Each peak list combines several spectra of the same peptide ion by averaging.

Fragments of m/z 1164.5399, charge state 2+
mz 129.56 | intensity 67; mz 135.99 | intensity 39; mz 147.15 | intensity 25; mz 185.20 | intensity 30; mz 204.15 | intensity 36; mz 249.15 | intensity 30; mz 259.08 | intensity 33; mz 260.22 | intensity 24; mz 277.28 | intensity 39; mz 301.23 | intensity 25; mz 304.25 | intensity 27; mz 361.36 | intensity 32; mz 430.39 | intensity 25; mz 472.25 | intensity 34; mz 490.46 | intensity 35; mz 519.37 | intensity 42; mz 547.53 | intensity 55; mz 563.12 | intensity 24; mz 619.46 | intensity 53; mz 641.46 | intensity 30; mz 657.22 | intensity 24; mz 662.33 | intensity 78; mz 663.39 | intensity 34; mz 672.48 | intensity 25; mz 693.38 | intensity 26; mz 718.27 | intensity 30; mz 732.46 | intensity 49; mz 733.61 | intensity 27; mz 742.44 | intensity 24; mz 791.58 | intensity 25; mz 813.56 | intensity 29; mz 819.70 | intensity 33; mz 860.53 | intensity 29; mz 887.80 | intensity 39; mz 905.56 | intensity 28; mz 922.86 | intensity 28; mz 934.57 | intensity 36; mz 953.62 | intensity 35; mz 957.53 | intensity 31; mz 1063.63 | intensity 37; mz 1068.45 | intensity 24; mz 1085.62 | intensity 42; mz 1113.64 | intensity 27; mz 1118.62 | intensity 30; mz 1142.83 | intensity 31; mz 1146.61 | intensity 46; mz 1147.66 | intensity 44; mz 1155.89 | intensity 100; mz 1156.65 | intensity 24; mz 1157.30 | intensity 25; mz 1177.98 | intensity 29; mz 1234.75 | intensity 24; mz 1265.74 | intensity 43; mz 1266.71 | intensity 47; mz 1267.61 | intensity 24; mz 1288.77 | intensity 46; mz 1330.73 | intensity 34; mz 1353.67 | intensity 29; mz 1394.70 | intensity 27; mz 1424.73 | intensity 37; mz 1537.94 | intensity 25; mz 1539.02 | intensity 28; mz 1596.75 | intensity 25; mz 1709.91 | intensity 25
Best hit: KGDFVDENSATTESDIEETLK, probability 99%
Modifications: none; Calculated mass: 2327.0652 Da; Share of listed intensity explained: 42%; Backbone bonds with an ion: 12 of 20
Interpreted peaks:
  147.15 y1
  301.23 b3
  361.36 y3
  430.39 b4-H2O
  490.46 y4
  519.37 a5
  547.53 b5
  619.46 y5
  662.33 b6
  663.39 b6 13C
  732.46 y6
  733.61 y6 13C
  791.58 b7
  905.56 b8
  934.57 y8
  1063.63 y9 or b10
  1146.61 b11-H2O
  1155.89 precursor-H2O²⁺
  1265.74 y11
  1394.70 b13
  1537.94 y14
  1539.02 y14 13C
  1596.75 b15
  1709.91 b16

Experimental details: In terms of species, the sample is from Zea mays. Ions fragmented via HCD. Fragment masses are of low resolution, good to about 0.5 m/z.